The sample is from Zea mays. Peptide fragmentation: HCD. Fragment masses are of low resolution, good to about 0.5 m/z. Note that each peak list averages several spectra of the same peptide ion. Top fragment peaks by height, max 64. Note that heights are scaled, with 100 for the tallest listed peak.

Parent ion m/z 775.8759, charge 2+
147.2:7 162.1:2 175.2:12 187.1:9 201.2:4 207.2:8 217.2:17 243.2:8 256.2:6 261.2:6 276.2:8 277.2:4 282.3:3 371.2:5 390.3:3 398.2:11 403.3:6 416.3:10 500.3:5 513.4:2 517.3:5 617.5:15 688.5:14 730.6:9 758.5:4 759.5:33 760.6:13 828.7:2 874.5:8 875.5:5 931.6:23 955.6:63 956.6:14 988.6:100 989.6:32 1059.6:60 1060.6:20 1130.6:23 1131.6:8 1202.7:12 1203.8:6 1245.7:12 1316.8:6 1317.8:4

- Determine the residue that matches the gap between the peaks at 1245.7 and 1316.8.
  gap=71.1; residue=alanine (A); residue mass=71.0

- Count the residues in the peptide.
  Its length is 16 residues.

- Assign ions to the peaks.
  * 988.6 = y(10)
* 1059.6 = y(11)
* 759.5 = y(7)
* 989.6 = y(10) isotope
* 1130.6 = y(12)
* 931.6 = y(9)
* 1060.6 = y(11) isotope
* 217.2 = b(2)-H2O
* 617.5 = y(5)
* 688.5 = y(6)
* 760.6 = y(7) isotope
* 1245.7 = y(13)
* 175.2 = y(1)
* 207.2 = a(2)
* 1131.6 = y(12) isotope
* 874.5 = y(8)
* 276.2 = y(2)
* 1316.8 = y(14)
* 403.3 = b(4)-H2O
* 875.5 = y(8) isotope
* 371.2 = y(3)-H2O
* 500.3 = y(4)-H2O
* 1317.8 = y(14) isotope

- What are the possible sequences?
  FSADAAGGDAAVELTR
Estimated probability: 0.99

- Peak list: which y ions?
  y1, y2, y5, y6, y7, y8, y9, y10, y11, y12, y13 and y14.